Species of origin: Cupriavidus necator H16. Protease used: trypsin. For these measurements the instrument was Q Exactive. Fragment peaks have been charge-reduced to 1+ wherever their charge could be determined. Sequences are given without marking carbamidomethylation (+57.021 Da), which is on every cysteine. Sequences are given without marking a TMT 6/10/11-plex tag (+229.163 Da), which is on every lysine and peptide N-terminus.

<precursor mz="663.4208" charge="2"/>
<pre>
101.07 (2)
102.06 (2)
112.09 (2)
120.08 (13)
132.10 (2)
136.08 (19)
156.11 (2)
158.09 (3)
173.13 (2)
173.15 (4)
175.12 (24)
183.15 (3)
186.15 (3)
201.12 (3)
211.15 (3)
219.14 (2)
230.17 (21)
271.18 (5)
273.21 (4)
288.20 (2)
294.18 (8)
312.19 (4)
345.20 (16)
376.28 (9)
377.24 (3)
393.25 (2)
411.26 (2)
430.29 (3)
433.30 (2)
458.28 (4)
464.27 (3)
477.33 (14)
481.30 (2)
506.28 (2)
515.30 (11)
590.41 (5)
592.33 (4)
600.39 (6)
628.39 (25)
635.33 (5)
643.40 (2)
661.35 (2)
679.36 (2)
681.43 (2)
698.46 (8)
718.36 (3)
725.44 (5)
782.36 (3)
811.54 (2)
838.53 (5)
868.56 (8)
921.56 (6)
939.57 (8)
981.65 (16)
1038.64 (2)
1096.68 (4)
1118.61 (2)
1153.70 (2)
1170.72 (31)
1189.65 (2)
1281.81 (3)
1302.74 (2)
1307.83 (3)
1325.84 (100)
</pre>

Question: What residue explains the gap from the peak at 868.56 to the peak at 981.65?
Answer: That is a gap of 113.09, so it matches leucine or isoleucine (L/I) (residue mass 113.08).

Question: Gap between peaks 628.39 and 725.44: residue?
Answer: The interval measures 97.05 and matches proline (P), residue mass 97.05.

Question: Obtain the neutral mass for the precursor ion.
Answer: Applying (m/z − 1.00728) × 2 yields 1324.827 Da.

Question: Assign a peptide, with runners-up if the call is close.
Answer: DIGLPLTVLR
Confidence in the match: confident
Not ruled out: n/a

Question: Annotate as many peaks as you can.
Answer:
ion	m/z
immonium R-NH3	112.09
y1-NH3	158.09
y1	175.12
cleaved tag	230.17
y2-NH3	271.18
y2	288.20
internal PLT-H2O	294.18
internal PLT	312.19
b1	345.20
internal PLTV	411.26
a2	430.29
b2	458.28
b3	515.30
a4	600.39
b4	628.39
y6-NH3	681.43
y6	698.46
b5	725.44
y7	811.54
b6	838.53
y8	868.56
b7-H2O	921.56
b7	939.57
y9	981.65
b8	1038.64
precursor	1325.84